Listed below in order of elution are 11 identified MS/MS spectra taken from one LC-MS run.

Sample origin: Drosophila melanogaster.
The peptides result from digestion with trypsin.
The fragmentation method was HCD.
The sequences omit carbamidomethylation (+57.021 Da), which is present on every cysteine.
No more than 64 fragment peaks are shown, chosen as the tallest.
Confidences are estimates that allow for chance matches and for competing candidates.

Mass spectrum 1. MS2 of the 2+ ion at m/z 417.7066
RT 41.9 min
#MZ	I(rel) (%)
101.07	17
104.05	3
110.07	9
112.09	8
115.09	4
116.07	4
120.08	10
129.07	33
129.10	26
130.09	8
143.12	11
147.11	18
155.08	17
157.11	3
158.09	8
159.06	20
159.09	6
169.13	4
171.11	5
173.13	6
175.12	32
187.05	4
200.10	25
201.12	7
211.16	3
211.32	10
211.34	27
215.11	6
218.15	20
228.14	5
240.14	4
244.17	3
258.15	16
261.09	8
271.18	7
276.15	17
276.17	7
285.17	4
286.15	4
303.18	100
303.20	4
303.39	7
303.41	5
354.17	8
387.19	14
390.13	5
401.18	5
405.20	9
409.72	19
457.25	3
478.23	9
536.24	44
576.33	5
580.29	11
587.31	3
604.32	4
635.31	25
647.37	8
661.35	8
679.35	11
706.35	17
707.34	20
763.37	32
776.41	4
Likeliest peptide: AGAVMEEK (99%)
Mods: none | Calculated mass: 833.3953 Da | Neutral mass: 833.399 Da
Peak identities:
- y1 +K, 147.11
- y2 +E, 276.15
- y3 +E, 405.20
- y4 +M, 536.24
- y5 +V, 635.31
- y6 +A, 706.35
- y7 +G, 763.37
- b2 +AG, 129.07
- b3 +A, 200.10
- y1-H2O, 129.10
- y1-NH3, 130.09
- y2-H2O, 258.15
- y3-H2O, 387.19
- a2, 101.07
- GAV internal, 228.14
- MEE internal, 390.13
- imm M, 104.05

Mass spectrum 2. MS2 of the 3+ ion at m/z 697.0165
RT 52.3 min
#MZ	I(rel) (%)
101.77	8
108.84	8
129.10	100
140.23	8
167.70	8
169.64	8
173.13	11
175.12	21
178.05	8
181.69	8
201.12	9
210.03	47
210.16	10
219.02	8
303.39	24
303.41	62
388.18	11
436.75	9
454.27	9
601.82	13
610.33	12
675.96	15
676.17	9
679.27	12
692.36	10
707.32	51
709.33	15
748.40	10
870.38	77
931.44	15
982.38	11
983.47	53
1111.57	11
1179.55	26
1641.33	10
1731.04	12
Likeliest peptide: KVAEHGNQNKLYGCEVSR (90%)
Mods: only the fixed ones | Calculated mass: 2088.0171 Da | Neutral mass: 2088.028 Da
Peak identities:
- y1 +R, 175.12
- y6, 707.32
- y7 +Y, 870.38
- y8 +L, 983.47
- y16++, 931.44
- b11++, 610.33
- b2-H2O, 210.16
- b11-NH3++, 601.82

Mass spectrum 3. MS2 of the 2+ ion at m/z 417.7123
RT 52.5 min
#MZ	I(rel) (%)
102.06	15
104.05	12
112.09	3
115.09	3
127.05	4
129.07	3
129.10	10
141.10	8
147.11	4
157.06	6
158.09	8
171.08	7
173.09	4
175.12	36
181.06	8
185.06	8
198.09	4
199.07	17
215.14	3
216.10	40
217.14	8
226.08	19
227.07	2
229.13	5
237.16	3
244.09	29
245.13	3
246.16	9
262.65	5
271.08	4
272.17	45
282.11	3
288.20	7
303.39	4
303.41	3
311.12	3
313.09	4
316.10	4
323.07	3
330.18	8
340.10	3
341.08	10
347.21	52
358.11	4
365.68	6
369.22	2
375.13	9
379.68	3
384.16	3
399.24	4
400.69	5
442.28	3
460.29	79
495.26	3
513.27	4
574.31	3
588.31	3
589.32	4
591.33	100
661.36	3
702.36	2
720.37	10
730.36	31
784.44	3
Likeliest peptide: NEMITAR (99%)
Mods: none | Calculated mass: 833.4065 Da | Neutral mass: 833.410 Da
Peak identities:
- y1 +R, 175.12
- y2 +A, 246.16
- y3 +T, 347.21
- y4 +I, 460.29
- y5 +M, 591.33
- y6 +E, 720.37
- b2 +NE, 244.09
- b3 +M, 375.13
- y1-NH3, 158.09
- y2-NH3, 229.13
- y3-NH3, 330.18
- y4-H2O, 442.28
- y5-NH3, 574.31
- y6-H2O, 702.36
- b2-H2O, 226.08
- b2-NH3, 227.07
- b3-NH3, 358.11
- a2, 216.10
- TA internal, 173.09
- IT internal, 215.14
- MI-CO internal, 217.14
- MI internal, 245.13
- imm E, 102.06
- imm M, 104.05
- imm R-NH3, 112.09

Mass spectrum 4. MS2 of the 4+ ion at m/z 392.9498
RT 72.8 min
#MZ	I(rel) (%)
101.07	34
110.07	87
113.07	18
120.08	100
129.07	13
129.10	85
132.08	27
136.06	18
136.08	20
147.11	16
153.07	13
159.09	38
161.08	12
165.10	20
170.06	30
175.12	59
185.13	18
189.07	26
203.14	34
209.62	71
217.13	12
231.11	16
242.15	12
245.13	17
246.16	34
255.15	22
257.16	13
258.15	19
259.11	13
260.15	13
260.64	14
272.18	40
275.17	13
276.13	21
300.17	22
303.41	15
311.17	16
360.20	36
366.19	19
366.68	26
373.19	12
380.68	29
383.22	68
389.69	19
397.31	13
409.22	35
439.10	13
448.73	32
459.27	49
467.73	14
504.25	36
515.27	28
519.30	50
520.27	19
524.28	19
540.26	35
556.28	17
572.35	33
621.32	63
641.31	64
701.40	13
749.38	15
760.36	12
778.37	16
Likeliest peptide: WLGSTQFQTHHAR (99%)
Mods: none | Calculated mass: 1567.7644 Da | Neutral mass: 1567.770 Da
Peak identities:
- y1 +R, 175.12
- y2 +A, 246.16
- y3 +H, 383.22
- y4 +H, 520.27
- y4++, 260.64
- y5 +T, 621.32
- y5++, 311.17
- y6 +Q, 749.38
- y7++ +F, 448.73
- b2 +WL, 300.17
- y3-NH3, 366.19
- y6-NH3++, 366.68
- y8-NH3++, 504.25
- a2, 272.18
- LGS internal, 258.15
- imm Q, 101.07
- imm H, 110.07
- imm F, 120.08
- imm W, 159.09

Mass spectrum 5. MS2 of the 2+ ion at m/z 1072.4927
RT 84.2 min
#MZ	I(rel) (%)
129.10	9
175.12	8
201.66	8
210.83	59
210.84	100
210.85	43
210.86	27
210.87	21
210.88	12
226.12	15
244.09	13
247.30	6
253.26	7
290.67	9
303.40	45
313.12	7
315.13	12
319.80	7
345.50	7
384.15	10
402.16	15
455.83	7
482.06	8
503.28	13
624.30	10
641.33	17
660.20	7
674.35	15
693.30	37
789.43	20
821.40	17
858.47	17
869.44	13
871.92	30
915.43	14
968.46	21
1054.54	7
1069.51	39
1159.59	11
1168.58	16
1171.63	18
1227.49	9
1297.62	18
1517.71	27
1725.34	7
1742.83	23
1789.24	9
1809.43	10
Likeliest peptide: GADASPQGYEVTFKGNEMSR (99%)
Mods: none | Calculated mass: 2142.9640 Da | Neutral mass: 2142.971 Da
Peak identities:
- y1 +R, 175.12
- y6, 693.30
- y7 +K, 821.40
- y8 +F, 968.46
- y9 +T, 1069.51
- y10 +V, 1168.58
- y11 +E, 1297.62
- y13 +GY, 1517.71
- y15 +PQ, 1742.83
- y15++, 871.92
- y16++ +S, 915.43
- b3 +GAD, 244.09
- b4 +A, 315.13
- b5 +S, 402.16
- b5-H2O, 384.15

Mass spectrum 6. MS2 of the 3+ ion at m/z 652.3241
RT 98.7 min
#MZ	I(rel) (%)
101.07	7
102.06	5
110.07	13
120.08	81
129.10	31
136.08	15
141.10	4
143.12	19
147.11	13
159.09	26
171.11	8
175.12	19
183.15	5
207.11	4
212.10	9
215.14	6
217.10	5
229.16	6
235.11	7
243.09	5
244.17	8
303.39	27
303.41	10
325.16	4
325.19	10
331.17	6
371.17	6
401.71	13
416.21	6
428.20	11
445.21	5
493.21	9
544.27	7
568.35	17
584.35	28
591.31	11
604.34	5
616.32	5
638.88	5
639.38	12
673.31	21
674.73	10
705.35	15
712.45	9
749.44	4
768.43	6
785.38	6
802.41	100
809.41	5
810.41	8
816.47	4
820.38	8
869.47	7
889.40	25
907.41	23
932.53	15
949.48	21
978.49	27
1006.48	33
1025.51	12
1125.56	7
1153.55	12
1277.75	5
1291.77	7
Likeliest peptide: RMQQEFSVFPNSETVR (99%)
Mods: none | Calculated mass: 1953.9367 Da | Neutral mass: 1953.950 Da
Peak identities:
- y1 +R, 175.12
- y5, 591.31
- y6 +N, 705.35
- y7 +P, 802.41
- y7++, 401.71
- y8 +F, 949.48
- b3 +RMQ, 416.21
- b4 +Q, 544.27
- b5 +E, 673.31
- b6 +F, 820.38
- b7 +S, 907.41
- b8 +V, 1006.48
- b9 +F, 1153.55
- y7-NH3, 785.38
- b7-H2O, 889.40
- b7-H2O++, 445.21
- a8, 978.49
- a9, 1125.56
- FS-CO internal, 207.11
- PN internal, 212.10
- FS-H2O internal, 217.10
- FS internal, 235.11
- imm Q, 101.07
- imm E, 102.06
- imm F, 120.08
Likely co-fragmented peptide: VAPEEHPVLLTEAPLNPK, charge 3, m/z 652.03; its peaks: y1 147.11, b2 171.11, y2 244.17, y5 568.35, y6 639.38, y7 768.43, y8 869.47, y12 1291.77

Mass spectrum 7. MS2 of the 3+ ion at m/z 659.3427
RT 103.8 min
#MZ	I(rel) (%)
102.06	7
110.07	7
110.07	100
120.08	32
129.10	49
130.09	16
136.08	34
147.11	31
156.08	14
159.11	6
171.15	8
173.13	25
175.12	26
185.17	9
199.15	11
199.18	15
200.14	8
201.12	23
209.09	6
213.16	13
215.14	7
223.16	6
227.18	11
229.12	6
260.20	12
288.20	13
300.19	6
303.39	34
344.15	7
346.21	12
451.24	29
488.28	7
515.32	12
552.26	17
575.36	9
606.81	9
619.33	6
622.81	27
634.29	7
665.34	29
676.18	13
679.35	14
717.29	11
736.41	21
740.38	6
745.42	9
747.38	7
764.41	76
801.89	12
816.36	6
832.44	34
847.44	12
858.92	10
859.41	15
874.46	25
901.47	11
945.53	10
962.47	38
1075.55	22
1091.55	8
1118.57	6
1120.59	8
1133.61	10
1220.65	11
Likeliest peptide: RHEEIVHIDDLMNNIK (99%)
Mods: none | Calculated mass: 1974.9945 Da | Neutral mass: 1975.006 Da
Peak identities:
- y1 +K, 147.11
- y2 +I, 260.20
- y4 +NN, 488.28
- y5 +M, 619.33
- y7 +DL, 847.44
- y8 +D, 962.47
- y9 +I, 1075.55
- y10++ +H, 606.81
- b4, 552.26
- b5 +I, 665.34
- b6 +V, 764.41
- b7 +H, 901.47
- b7++, 451.24
- b10++ +IDD, 622.81
- b11++ +L, 679.35
- b13++ +MN, 801.89
- b14++ +N, 858.92
- y1-H2O, 129.10
- y1-NH3, 130.09
- b6-NH3, 747.38
- a6, 736.41
- IV-CO internal, 185.17
- ID-CO internal, 201.12
- IV internal, 213.16
- ID internal, 229.12
- IDD internal, 344.15
- imm E, 102.06
- imm H, 110.07
- b14++ isotope, 859.41

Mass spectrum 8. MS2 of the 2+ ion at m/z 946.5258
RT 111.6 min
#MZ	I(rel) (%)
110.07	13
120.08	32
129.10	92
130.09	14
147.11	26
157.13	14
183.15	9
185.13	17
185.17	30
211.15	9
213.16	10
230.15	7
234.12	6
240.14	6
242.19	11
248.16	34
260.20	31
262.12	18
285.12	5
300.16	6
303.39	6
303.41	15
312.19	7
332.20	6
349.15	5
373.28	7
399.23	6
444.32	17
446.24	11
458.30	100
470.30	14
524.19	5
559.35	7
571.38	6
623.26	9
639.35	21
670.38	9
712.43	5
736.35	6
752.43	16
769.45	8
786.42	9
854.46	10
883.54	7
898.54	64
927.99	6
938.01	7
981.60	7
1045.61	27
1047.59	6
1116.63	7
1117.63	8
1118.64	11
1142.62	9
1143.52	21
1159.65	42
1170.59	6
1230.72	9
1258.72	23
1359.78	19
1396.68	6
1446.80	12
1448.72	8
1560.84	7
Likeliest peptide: LAFNSTVNFPNKDAILK (99%)
Mods: none | Calculated mass: 1891.0203 Da | Neutral mass: 1891.037 Da
Peak identities:
- y1 +K, 147.11
- y2 +L, 260.20
- y3 +I, 373.28
- y4 +A, 444.32
- y5 +D, 559.35
- y8 +PNK, 898.54
- y9 +F, 1045.61
- y10 +N, 1159.65
- y11 +V, 1258.72
- y12 +T, 1359.78
- y13 +S, 1446.80
- y14 +N, 1560.84
- y15++ +F, 854.46
- b2 +LA, 185.13
- b3 +F, 332.20
- b4 +N, 446.24
- b13, 1448.72
- y1-H2O, 129.10
- y1-NH3, 130.09
- y2-H2O, 242.19
- y10-NH3, 1142.62
- a2, 157.13
- precursor-NH3++, 938.01
- FN-CO internal, 234.12
- FN internal, 262.12
- DAI internal, 300.16
- FNS internal, 349.15
- PNKDAI internal, 639.35
- imm F, 120.08

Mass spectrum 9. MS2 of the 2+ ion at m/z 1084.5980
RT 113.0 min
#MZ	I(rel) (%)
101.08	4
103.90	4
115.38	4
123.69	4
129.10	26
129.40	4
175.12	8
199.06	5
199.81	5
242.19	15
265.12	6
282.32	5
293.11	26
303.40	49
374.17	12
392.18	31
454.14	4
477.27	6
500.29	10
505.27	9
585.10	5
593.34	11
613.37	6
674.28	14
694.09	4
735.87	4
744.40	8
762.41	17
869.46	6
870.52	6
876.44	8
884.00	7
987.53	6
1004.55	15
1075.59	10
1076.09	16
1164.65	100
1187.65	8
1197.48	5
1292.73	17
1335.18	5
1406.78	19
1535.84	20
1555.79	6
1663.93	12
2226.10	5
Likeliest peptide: EYVLKENKPVVFEALAYR (99%)
Mods: none | Calculated mass: 2167.1677 Da | Neutral mass: 2167.181 Da
Peak identities:
- y1 +R, 175.12
- y5, 593.34
- y7 +FE, 869.46
- y10 +PVV, 1164.65
- y11 +K, 1292.73
- y12 +N, 1406.78
- y13 +E, 1535.84
- y14 +K, 1663.93
- b2 +EY, 293.11
- b3 +V, 392.18
- b4 +L, 505.27
- b6 +KE, 762.41
- b7 +N, 876.44
- b8 +K, 1004.55
- b3-H2O, 374.17
- b6-H2O, 744.40
- b8-NH3, 987.53
- a2, 265.12
- a4, 477.27
- precursor-H2O++, 1075.59
- precursor-NH3++, 1076.09
- LK internal, 242.19
- KENK internal, 500.29

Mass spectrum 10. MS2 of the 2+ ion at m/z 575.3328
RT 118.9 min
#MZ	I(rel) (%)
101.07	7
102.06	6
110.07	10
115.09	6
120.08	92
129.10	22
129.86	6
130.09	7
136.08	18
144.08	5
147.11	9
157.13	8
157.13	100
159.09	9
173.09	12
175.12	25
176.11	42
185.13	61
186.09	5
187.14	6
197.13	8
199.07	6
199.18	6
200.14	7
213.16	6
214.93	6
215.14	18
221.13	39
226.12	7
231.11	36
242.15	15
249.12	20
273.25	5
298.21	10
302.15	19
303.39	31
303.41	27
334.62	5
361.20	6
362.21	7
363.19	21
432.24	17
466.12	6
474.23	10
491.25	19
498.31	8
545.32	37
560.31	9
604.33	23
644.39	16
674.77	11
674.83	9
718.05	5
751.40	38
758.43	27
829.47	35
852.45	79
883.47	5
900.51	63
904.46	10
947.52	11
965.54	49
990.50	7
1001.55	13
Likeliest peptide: ALLTFLQSEK (99%)
Mods: none | Calculated mass: 1148.6441 Da | Neutral mass: 1148.651 Da
Peak identities:
- y1 +K, 147.11
- y3 +SE, 363.19
- y4 +Q, 491.25
- y5 +L, 604.33
- y6 +F, 751.40
- y7 +T, 852.45
- y8 +L, 965.54
- b2 +AL, 185.13
- b3 +L, 298.21
- y1-H2O, 129.10
- y1-NH3, 130.09
- y4-NH3, 474.23
- y8-H2O, 947.52
- a2, 157.13
- LT-CO internal, 187.14
- LT-H2O internal, 197.13
- LT internal, 215.14
- TF-CO internal, 221.13
- TF-H2O internal, 231.11
- LQ internal, 242.15
- TF internal, 249.12
- LTF internal, 362.21
- imm Q, 101.07
- imm E, 102.06
- imm F, 120.08

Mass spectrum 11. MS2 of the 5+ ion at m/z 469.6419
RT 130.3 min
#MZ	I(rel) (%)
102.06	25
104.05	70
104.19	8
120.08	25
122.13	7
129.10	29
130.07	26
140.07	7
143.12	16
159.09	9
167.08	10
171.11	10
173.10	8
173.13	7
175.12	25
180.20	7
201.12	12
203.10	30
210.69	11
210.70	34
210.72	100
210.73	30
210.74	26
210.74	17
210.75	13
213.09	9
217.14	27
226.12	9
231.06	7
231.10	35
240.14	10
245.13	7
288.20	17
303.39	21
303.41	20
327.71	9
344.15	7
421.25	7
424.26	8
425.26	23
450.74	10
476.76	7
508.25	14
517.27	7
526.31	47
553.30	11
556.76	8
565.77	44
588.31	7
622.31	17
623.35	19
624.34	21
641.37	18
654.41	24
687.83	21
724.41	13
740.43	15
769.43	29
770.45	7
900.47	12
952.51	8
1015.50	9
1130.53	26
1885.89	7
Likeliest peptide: QKIEAAVTEMIDDMDKTHLR (99%)
Mods: none | Calculated mass: 2343.1563 Da | Neutral mass: 2343.173 Da
Peak identities:
- y1 +R, 175.12
- y2 +L, 288.20
- y3 +H, 425.26
- y4 +T, 526.31
- y5 +K, 654.41
- y5++, 327.71
- y6 +D, 769.43
- y7 +M, 900.47
- y7++, 450.74
- y8 +D, 1015.50
- y8++, 508.25
- y9 +D, 1130.53
- y9++, 565.77
- y10++ +I, 622.31
- y11++ +M, 687.83
- b6, 641.37
- b7 +V, 740.43
- b8++ +T, 421.25
- y9-H2O++, 556.76
- b2-NH3, 240.14
- b5-NH3, 553.30
- b6-H2O, 623.35
- b6-NH3, 624.34
- b9-H2O, 952.51
- b9-H2O++, 476.76
- AV-CO internal, 143.12
- AV internal, 171.11
- VT-CO internal, 173.13
- VT internal, 201.12
- TE-CO internal, 203.10
- TE-H2O internal, 213.09
- MI-CO internal, 217.14
- DD internal, 231.06
- TE internal, 231.10
- MI internal, 245.13
- IDD internal, 344.15
- imm E, 102.06
- imm M, 104.05